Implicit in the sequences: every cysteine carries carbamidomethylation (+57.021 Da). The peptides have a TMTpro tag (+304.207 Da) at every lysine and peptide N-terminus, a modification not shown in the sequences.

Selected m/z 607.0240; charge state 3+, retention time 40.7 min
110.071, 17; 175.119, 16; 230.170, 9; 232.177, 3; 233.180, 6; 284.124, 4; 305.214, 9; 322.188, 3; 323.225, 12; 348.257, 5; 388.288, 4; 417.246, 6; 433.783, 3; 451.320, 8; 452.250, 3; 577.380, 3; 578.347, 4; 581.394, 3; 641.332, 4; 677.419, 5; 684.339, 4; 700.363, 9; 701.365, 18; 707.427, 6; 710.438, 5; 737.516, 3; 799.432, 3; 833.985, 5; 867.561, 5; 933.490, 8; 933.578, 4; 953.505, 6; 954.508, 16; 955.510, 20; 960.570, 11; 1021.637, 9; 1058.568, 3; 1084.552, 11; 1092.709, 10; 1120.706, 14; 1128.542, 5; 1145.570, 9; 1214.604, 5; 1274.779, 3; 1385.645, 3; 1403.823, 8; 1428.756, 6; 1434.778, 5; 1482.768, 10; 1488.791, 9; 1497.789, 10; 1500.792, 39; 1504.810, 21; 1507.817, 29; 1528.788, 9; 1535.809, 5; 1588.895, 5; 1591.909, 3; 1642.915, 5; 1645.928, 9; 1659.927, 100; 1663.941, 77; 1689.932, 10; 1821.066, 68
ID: KEPGVPGELER
Match probability: 0.90
Formula: C68[13C]14H137N17[15N]4O24; Calculated mass: 1818.0496 Da; Intensity explained: 7%; Bonds covered: 6 of 10; Taxon: Rattus norvegicus; Neutral mass: 1818.050 Da
Ion assignments:
m/z 175.119: y1+
m/z 305.214: whole tag
m/z 417.246: y3+
m/z 433.783: b2++
m/z 700.363: y6+
m/z 737.516: b1+
m/z 799.432: y7+
m/z 953.505: y9+

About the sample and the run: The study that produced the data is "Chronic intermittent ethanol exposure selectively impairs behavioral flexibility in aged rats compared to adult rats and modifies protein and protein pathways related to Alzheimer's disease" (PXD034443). In terms of species, the sample is from Rattus norvegicus. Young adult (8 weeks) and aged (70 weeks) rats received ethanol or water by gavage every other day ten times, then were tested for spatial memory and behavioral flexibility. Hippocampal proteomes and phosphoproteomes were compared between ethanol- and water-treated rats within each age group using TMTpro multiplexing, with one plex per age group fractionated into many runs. The sample: material: hippocampus; time: aged (70 weeks old at start); tmt mix: ethanol gavage and water gavage rats; fraction: 23. The protease used was trypsin. Mass spectrometer used: Q Exactive HF.